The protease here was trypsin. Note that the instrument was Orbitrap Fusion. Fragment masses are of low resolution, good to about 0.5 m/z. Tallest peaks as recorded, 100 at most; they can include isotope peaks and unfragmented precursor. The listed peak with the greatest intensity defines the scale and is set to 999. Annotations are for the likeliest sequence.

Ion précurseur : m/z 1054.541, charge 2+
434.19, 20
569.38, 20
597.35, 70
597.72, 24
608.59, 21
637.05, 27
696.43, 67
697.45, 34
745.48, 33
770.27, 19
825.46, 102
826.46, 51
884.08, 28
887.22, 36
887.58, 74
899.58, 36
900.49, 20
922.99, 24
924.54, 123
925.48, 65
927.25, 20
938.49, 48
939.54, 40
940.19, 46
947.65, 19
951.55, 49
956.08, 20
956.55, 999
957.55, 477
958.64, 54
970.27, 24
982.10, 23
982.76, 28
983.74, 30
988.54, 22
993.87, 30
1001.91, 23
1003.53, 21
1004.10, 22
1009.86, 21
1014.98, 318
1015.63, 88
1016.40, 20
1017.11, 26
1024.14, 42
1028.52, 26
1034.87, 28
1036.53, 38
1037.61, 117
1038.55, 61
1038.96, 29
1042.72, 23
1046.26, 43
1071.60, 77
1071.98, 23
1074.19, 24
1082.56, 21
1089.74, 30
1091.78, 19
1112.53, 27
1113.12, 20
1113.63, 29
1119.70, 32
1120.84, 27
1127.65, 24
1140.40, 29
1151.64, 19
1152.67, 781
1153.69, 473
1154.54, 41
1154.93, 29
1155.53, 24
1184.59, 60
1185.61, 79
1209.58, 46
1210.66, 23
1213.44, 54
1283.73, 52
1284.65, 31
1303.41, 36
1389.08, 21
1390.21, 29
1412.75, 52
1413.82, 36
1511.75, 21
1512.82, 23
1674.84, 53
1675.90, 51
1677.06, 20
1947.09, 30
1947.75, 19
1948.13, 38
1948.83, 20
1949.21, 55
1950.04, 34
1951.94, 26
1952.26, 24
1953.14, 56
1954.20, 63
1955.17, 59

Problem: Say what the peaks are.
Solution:
m/z 569.38: a2
m/z 597.35: b2
m/z 696.43: b3
m/z 697.45: b3 M+1
m/z 825.46: b4
m/z 826.46: b4 M+1
m/z 899.58: y9
m/z 900.49: y9 M+1
m/z 924.54: b5
m/z 925.48: b5 M+1
m/z 938.49: y10-H2O
m/z 956.55: y10
m/z 957.55: y10 M+1
m/z 1037.61: b6
m/z 1038.55: b6 M+1
m/z 1071.60: y11
m/z 1152.67: b7
m/z 1153.69: b7 M+1
m/z 1184.59: y12
m/z 1209.58: b8
m/z 1210.66: b8 M+1
m/z 1283.73: y13
m/z 1284.65: y13 M+1
m/z 1412.75: y14
m/z 1413.82: y14 M+1
m/z 1511.75: y15
m/z 1512.82: y15 M+1
m/z 1674.84: y16
m/z 1675.90: y16 M+1

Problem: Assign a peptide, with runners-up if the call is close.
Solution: {"[+304.2071]-EYVEVLDGPPGSESLGR": "99%"}

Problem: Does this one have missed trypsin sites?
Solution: Zero missed sites.

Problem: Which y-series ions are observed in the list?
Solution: y9, y10, y11, y12, y13, y14, y15 and y16.

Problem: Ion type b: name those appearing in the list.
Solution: b2, b3, b4, b5, b6, b7 and b8.